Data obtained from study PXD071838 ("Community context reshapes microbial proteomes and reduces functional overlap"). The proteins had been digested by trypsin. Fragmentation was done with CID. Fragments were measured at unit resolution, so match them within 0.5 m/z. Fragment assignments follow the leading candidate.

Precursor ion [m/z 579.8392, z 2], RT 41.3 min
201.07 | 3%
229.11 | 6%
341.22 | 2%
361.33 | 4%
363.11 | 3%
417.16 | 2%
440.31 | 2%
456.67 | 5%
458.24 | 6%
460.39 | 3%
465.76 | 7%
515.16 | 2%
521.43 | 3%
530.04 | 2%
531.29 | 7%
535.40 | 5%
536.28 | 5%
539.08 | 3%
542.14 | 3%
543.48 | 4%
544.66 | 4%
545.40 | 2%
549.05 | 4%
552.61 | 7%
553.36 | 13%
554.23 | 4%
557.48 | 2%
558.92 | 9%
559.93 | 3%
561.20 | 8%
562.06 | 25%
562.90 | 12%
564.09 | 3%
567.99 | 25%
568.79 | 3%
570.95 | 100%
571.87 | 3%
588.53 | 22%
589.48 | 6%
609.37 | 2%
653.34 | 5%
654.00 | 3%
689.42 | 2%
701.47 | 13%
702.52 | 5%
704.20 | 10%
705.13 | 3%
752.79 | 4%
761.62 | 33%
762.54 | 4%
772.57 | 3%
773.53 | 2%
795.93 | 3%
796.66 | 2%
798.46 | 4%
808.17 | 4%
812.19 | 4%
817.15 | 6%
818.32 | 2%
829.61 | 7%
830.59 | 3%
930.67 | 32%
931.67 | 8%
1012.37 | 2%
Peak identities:
ion	m/z
y3	361.33
y4	460.39
y5	531.29
y6	588.53
y7	701.47
y8	772.57
y9	829.61
y10	930.67
b2	229.11
b5	458.24
b9	798.46
b5-H2O	440.31
b6-H2O	553.36
a2	201.07
precursor-H2O 2+	570.95
b6-H2O M+1	554.23
y6 M+1	589.48
y7 M+1	702.52
y8 M+1	773.53
y9 M+1	830.59
y10 M+1	931.67
Putative IDs: {"VETGAIGAVTIK": 0.99}
Modifications: none
Chemical formula: C51H91N13O17
Explained intensity: 51%
Bond coverage: 8 of 11
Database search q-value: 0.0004
Organism: Butyrivibrio fibrisolvens
Measured neutral mass: 1157.664 Da
Residues whose order the peaks leave open: V1-E2, T10-K12